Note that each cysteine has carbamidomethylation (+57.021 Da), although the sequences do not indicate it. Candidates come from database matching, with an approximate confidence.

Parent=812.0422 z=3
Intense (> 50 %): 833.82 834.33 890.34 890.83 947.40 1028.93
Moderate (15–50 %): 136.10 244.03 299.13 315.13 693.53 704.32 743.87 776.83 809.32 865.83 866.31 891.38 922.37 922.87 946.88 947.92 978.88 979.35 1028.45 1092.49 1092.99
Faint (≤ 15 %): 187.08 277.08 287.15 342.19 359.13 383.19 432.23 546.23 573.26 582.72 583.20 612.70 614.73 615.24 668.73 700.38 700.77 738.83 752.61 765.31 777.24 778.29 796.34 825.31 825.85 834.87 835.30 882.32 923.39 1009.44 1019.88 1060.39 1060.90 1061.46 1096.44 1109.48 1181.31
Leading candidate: GEGAYLINSEGDRFM[+15.9949]ANYAPSR
Assignment confidence: almost certain
Mods: oxidation on M15
Elemental formula: C104H156N30O36S
Precursor error: +1.2 ppm
Intensity explained: 25%
Bonds covered: 12 of 21
Protein match: Succinate dehydrogenase flavoprotein subunit (Tery_2474, Q111Z1)
Ion assignments:
359.13	y3
778.29	y7
700.77	y12++
765.31	y13++
809.32	y14++
866.31	y15++
922.87	y16++
979.35	y17++
1060.39	y18++
1096.44	y19++
187.08	b2
244.03	b3
315.13	b4
704.32	b7
546.23	b11++
342.19	y3-NH3
573.26	b6-H2O
136.10	Imm-Y

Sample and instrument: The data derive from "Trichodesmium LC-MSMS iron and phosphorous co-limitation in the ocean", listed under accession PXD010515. The sample is from Trichodesmium erythraeum IMS101. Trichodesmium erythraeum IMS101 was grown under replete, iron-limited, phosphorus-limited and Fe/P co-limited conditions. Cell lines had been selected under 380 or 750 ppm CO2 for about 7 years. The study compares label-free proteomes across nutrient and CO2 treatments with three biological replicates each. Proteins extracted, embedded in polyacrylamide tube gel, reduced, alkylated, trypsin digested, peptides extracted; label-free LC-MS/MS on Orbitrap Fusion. Protein digestion was performed with trypsin. Acquisition was done on Orbitrap Fusion. Fragment m/z values are accurate only to about 0.5.